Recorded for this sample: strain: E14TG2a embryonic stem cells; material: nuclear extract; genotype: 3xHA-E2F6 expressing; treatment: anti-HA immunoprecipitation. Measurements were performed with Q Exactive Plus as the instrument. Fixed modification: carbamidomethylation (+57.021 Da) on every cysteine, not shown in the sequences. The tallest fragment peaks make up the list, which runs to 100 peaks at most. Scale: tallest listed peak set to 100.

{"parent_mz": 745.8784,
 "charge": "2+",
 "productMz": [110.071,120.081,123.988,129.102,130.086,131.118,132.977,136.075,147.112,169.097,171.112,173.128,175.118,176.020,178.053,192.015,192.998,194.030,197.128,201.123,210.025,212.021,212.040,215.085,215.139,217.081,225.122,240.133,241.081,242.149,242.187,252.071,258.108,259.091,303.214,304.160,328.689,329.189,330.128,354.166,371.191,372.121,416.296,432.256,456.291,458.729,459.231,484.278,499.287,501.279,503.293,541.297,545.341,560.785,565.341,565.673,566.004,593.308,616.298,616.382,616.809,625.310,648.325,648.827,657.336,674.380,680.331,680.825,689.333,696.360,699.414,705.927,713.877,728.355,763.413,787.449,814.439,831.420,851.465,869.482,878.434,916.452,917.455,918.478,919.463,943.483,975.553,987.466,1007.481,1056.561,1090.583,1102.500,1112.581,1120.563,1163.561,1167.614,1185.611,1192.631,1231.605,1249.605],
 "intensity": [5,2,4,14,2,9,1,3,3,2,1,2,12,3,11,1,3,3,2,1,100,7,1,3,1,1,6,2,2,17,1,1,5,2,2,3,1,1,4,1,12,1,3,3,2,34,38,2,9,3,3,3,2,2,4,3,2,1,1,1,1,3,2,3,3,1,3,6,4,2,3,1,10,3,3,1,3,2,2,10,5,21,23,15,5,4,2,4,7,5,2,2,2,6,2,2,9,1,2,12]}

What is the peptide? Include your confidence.
IQELEDM(ox)LAKER
How sure: secure
Lower-ranked matches: none found

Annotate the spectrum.
y1 175.12; b2-17 225.12; b2 242.15; y2 304.16; b3-17 354.17; b3 371.19; y3 432.26; b4 484.28; y4 503.29; y9(2+) 560.79; y10-64(2+) 593.31; y10-18(2+) 616.30; y5 616.38; y10-18(2+) isotope 616.81; y10(2+) 625.31; y11-64(2+) 657.34; y11-18(2+) 680.33; y11-17(2+) 680.83; y11(2+) 689.33; y6-64 699.41; parent-64(2+) 713.88; b6 728.36; y6 763.41; y7-64 814.44; y7 878.43; y8-64 943.48; y8 1007.48; y9-64 1056.56; y9 1120.56; y10-64 1185.61; y10-18 1231.61; y10 1249.61

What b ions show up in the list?
b2, b3, b4 and b6.

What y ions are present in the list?
y1, y2, y3, y4, y5, y6, y7, y8, y9, y10 and y11.

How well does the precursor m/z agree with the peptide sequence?
The m/z should be 745.8796 in theory, so the error is -1.6 ppm.

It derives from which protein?
Lamin-B1 (Lmnb1, P14733), residues 322 to 333.